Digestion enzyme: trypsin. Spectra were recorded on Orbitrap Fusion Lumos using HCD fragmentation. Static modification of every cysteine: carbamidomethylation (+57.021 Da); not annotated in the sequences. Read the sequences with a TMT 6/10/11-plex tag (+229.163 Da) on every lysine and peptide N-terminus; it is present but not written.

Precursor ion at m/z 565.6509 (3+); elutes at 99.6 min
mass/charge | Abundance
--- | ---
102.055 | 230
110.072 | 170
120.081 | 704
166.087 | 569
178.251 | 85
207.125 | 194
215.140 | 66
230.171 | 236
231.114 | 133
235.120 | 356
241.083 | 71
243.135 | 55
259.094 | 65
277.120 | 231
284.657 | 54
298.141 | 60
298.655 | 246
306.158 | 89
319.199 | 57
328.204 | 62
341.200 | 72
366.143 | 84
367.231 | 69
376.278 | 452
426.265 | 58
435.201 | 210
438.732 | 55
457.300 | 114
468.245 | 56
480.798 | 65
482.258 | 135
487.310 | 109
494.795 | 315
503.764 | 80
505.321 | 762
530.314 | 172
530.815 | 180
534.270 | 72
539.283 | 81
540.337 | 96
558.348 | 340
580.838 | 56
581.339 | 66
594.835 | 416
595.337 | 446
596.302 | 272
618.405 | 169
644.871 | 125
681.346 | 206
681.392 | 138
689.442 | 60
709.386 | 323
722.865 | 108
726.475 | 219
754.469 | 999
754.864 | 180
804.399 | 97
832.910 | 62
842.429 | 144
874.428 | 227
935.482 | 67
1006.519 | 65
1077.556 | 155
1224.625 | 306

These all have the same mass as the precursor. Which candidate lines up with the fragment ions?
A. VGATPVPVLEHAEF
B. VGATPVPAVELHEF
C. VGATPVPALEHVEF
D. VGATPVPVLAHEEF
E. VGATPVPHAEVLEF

Candidate E.

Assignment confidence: 99%
Peak identities: {"102.06": "E immonium", "110.07": "H immonium", "120.08": "F immonium", "166.09": "y1", "230.17": "tag ion", "277.12": "y2-H2O", "306.16": "PHA internal", "435.20": "PHAE internal", "457.30": "b3", "494.80": "b8^2+", "530.31": "b9^2+", "530.82": "b9^2+ M+1", "534.27": "PHAEV internal", "540.34": "b4-H2O", "558.35": "b4", "594.84": "b10^2+", "595.34": "b10^2+ M+1", "726.48": "a6", "754.47": "b6"}